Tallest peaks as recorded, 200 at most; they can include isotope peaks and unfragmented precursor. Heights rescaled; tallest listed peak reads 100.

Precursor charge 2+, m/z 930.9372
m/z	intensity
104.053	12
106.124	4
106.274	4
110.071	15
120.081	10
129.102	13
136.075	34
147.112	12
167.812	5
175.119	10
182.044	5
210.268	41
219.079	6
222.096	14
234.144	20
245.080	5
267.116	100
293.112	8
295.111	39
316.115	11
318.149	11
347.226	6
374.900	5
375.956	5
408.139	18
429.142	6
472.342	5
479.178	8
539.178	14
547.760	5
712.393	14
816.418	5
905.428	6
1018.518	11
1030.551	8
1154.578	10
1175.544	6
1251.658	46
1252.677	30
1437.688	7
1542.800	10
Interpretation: MYEDAPDDIVHDLLSK (high)
Modifications: none | Monoisotopic mass: 1859.8611 Da | Explained intensity: 61% | Bond coverage: 7 of 15 | From protein: Uncharacterized zinc protease YmxG (ymxG, Q04805) | Position in protein: 129-144 | Neutral mass: 1859.860 Da
What each peak is:
y(1): 147.112
y(2): 234.144
y(3): 347.226
y(6): 712.393
y(11): 1251.658
b(2): 295.111
b(4): 539.178
y(1)-H2O: 129.102
a(2): 267.116
YE internal: 293.112
EDA internal: 316.115
YED internal: 408.139
YEDA internal: 479.178
M immonium: 104.053
H immonium: 110.071
Y immonium: 136.075

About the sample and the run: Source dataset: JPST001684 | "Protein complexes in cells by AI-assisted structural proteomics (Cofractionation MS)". Source species: Bacillus subtilis subsp. subtilis str. 168. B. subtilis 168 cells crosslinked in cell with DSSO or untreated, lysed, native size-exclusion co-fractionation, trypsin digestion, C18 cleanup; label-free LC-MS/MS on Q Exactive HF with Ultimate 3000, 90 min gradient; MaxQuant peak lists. Proteins were subjected to digestion with trypsin.